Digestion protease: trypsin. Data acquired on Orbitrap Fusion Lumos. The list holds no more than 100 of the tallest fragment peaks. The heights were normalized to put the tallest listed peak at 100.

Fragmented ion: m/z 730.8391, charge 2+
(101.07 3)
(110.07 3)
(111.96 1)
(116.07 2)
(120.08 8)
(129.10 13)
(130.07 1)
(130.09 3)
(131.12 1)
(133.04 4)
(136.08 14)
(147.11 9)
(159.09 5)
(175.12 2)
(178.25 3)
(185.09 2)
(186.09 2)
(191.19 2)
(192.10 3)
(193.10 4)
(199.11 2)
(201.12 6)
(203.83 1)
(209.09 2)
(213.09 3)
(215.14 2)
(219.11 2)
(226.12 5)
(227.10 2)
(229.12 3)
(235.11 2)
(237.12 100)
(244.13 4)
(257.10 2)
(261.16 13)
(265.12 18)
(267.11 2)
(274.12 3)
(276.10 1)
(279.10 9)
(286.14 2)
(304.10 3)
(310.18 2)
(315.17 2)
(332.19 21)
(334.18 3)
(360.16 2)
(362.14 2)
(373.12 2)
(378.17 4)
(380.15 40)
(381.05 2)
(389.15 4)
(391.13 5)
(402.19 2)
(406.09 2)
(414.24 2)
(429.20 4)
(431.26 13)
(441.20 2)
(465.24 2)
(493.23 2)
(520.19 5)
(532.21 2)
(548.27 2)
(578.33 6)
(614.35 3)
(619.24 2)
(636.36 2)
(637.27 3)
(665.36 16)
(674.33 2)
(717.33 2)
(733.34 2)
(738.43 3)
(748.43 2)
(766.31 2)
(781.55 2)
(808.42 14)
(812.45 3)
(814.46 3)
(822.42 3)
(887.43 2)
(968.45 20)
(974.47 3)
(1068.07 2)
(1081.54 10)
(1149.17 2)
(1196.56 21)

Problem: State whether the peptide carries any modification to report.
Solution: The answer is yes: carbamidomethylation on C5 and methylation on E6.

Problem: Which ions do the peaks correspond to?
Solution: [(147.11, "y1"), (261.16, "y2"), (332.19, "y3"), (431.26, "y4"), (578.33, "y5"), (665.36, "y6"), (808.42, "y7"), (968.45, "y8"), (1081.54, "y9"), (1196.56, "y10"), (265.12, "b2"), (380.15, "b3"), (493.23, "b4"), (129.10, "y1-H2O"), (130.09, "y1-NH3"), (244.13, "y2-NH3"), (315.17, "y3-NH3"), (414.24, "y4-NH3"), (362.14, "b3-H2O"), (237.12, "a2"), (465.24, "a4"), (186.09, "internal AN"), (201.12, "internal DL-CO"), (229.12, "internal DL"), (235.11, "internal SF"), (274.12, "internal LC[Carbamidomethyl]"), (276.10, "internal C[Carbamidomethyl]E[Methyl]-CO"), (279.10, "internal YD"), (304.10, "internal C[Carbamidomethyl]E[Methyl]"), (334.18, "internal SFV"), (360.16, "internal E[Methyl]SF-H2O"), (373.12, "internal C[Carbamidomethyl]E[Methyl]S-H2O"), (378.17, "internal E[Methyl]SF"), (389.15, "internal DLC[Carbamidomethyl]"), (391.13, "internal C[Carbamidomethyl]E[Methyl]S"), (532.21, "internal DLC[Carbamidomethyl]E[Methyl]"), (120.08, "immonium F"), (133.04, "immonium C(cam)"), (136.08, "immonium Y")]

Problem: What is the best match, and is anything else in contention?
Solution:
1) TYDLC[Carbamidomethyl]E[Methyl]SFVANK, probability 0.90